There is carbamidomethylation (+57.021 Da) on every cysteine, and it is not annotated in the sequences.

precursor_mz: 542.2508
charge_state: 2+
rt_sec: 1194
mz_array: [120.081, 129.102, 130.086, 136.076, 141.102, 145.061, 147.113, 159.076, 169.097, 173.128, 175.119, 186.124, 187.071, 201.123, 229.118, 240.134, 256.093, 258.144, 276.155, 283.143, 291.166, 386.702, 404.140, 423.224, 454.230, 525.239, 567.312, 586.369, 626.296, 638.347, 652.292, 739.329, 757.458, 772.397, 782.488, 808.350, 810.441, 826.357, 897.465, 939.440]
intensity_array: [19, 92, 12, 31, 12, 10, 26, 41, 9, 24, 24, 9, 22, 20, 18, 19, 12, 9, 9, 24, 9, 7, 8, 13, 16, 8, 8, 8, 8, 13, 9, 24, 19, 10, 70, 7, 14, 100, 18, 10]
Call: GSISSNDFEK
Conf.: 99%
Alternatives: none
Calculated mass: 1082.4880 Da; Mass error: -0.9 ppm; Observed mass: 1082.487 Da
Assignments:
m/z 826.36: y7
m/z 129.10: y1-H2O
m/z 147.11: y1
m/z 739.33: y6
m/z 120.08: imm F
m/z 240.13: b3-H2O
m/z 423.22: y3
m/z 130.09: y1-NH3
m/z 939.44: y8
m/z 145.06: b2
m/z 652.29: y5
m/z 258.14: b3
m/z 276.16: y2
m/z 404.14: SSND internal
m/z 808.35: b8

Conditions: Proteins were proteolysed with trypsin. The measurements used Q Exactive HF as the mass spectrometer and HCD for fragmentation.